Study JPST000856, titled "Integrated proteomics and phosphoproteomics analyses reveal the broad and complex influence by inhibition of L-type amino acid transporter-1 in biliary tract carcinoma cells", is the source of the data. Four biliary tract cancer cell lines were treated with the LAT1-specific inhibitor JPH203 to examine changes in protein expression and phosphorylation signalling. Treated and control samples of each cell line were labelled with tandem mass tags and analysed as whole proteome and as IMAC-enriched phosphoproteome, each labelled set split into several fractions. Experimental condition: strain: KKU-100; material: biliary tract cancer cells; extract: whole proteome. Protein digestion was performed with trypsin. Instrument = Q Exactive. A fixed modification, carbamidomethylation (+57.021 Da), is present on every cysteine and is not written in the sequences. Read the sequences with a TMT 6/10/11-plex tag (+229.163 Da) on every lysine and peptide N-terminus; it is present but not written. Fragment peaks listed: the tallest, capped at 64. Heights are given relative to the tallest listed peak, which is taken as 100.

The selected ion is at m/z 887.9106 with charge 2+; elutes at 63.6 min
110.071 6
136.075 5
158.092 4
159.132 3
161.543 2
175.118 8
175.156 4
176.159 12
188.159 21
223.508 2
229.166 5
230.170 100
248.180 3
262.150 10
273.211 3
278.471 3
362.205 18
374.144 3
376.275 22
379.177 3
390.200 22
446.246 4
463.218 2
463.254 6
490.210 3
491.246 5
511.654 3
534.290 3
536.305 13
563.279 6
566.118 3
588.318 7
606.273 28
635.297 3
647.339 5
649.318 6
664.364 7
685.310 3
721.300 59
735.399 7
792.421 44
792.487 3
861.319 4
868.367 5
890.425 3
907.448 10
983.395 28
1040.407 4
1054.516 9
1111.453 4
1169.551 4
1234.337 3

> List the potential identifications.
CTDDFN(+0.98)GAQCK
Conf.: 0.99

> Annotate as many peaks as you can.
whole tag 230.17
a1 362.21
y1 376.28
b1 390.20
a2 463.25
b2 491.25
y2 536.31
b3 606.27
y3-17 647.34
y3 664.36
b4 721.30
y4 735.40
y5 792.42
b5 868.37
y6-17 890.43
y6 907.45
b6 983.40
b7 1040.41
y7 1054.52
b8 1111.45
y8 1169.55

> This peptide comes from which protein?
26S proteasome regulatory subunit 6A (PSMC3, P17980), residues 387 to 397.

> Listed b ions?
b1, b2, b3, b4, b5, b6, b7 and b8.